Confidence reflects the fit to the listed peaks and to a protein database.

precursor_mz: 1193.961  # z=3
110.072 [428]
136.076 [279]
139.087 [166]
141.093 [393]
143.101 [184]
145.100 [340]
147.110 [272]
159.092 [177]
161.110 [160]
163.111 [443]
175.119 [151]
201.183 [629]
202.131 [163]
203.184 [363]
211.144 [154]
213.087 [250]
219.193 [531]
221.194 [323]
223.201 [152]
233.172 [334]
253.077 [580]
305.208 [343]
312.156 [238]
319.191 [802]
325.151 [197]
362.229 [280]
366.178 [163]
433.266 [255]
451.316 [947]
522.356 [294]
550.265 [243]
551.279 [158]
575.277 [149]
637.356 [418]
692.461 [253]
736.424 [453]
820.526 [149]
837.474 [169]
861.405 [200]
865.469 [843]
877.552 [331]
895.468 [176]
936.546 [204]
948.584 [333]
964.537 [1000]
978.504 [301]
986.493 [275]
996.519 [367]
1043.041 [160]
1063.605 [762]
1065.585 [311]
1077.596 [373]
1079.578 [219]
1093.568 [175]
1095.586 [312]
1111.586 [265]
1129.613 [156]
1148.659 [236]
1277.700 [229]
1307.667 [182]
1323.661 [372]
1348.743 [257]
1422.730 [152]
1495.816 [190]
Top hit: [+304.2054]-STESSVTVP[+15.9949]DVPSIHDLFAEAEAGGAGLAK[+304.2054] [medium]
Neutral mass: 3578.861 Da
Peak assignments: 110.072: immonium H, 312.156: int(DVP), 366.178: int(IHD), 451.316: y1, 522.356: y2, 550.265: int(PSIHD), 692.461: y4, 820.526: y6, 877.552: y7, 895.468: b6, 948.584: y8, 978.504: b7-H2O, 986.493: b16++, 996.519: b7, 1043.041: b17++, 1079.578: y19++, 1095.586: b8, 1148.659: y10, 1277.700: y11, 1323.661: b10, 1348.743: y12, 1422.730: b11, 1495.816: y13

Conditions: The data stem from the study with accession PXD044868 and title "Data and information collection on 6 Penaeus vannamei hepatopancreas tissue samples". The sample material stems from Penaeus vannamei. enzyme=trypsin. Instrument for these spectra: Q Exactive HF.